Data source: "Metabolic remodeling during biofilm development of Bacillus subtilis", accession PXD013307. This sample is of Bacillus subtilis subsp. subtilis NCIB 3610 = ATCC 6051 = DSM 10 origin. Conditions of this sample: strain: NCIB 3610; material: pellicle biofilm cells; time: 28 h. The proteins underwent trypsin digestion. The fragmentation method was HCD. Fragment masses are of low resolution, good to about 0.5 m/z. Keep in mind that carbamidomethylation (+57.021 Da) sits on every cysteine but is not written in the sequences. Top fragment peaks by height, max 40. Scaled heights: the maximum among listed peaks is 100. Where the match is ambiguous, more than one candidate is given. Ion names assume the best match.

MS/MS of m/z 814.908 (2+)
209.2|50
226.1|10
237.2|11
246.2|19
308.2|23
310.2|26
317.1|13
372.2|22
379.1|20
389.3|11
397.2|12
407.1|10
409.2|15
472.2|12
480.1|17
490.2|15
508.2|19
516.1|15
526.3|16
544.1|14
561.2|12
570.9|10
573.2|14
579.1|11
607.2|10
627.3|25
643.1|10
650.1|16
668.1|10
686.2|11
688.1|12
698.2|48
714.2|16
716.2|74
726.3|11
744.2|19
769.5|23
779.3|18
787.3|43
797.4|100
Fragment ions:
- 372.2: y3 +PQK
- 573.2: y5 +SN
- 686.2: y6 +L
- 246.2: b2 +MN
- 317.1: b3 +A
- 627.3: b6-H2O
- 797.4: b8-H2O or y7-NH3
Peptide call: MNAQEAGLQLSNPQK
Certainty: probable, 90%
Next best: -
Molecular formula: C67H113N21O24S
Matched intensity: 24%
Bond coverage: 5 of 14
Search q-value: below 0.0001
Neutral mass: 1627.801 Da